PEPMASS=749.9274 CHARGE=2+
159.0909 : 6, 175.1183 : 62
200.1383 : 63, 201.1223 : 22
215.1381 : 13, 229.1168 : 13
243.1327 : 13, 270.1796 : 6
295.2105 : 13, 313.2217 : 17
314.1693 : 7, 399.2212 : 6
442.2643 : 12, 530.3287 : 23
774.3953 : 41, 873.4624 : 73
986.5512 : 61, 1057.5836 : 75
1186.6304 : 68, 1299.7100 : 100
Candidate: AKLEALVEDLIER - almost certain
Modified residues: none
Elemental formula: C66H115N17O22
Calculated mass: 1497.8403 Da
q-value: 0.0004
Neutral mass: 1497.840 Da
Assigned peaks: y1 175.12; y4 530.33; y6 774.40; y7 873.46; y8 986.55; y9 1057.58; y10 1186.63; y11 1299.71; b2 200.14; b3 313.22; b4 442.26; b3-H2O 295.21; int VE-CO 201.12; int LE-CO 215.14; int VE 229.12; int LE 243.13; int LEA 314.17

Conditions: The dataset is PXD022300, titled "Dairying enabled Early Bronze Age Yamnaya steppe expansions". Proteins were digested with trypsin. The mass spectrometer was Q Exactive HF.